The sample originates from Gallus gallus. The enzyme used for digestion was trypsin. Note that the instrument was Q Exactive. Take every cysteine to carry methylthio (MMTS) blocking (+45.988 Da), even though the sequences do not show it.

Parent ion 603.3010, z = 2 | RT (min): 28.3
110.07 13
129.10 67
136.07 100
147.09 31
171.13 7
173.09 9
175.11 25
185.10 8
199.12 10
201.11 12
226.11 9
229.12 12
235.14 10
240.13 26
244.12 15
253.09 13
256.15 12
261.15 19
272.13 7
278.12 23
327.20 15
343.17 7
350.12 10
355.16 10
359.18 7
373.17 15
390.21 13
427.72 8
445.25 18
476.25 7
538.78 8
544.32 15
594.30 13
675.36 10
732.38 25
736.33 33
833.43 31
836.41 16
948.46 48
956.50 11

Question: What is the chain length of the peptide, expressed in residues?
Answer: Residue count: 11.

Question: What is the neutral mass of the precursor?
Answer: 1204.587 Da, where the mass equals 2 times (m/z − 1.00728).

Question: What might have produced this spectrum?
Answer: EKDTGMVGNVR 0.99

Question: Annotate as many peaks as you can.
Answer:
m/z 445.25: y4
m/z 544.32: y5
m/z 675.36: y6
m/z 732.38: y7
m/z 833.43: y8
m/z 948.46: y9
m/z 538.78: y10²⁺
m/z 373.17: b3
m/z 240.13: b2-H2O
m/z 355.16: b3-H2O
m/z 594.30: p-H2O²⁺

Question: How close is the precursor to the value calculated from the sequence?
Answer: Since the calculated m/z is 603.3008, the error works out to +0.4 ppm.

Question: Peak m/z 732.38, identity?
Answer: It is y7 at m/z 732.38: the last 7 residues (GMVGNVR), charge 1+.

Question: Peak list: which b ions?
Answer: b3.

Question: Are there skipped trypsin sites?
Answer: Missed after K2; count 1.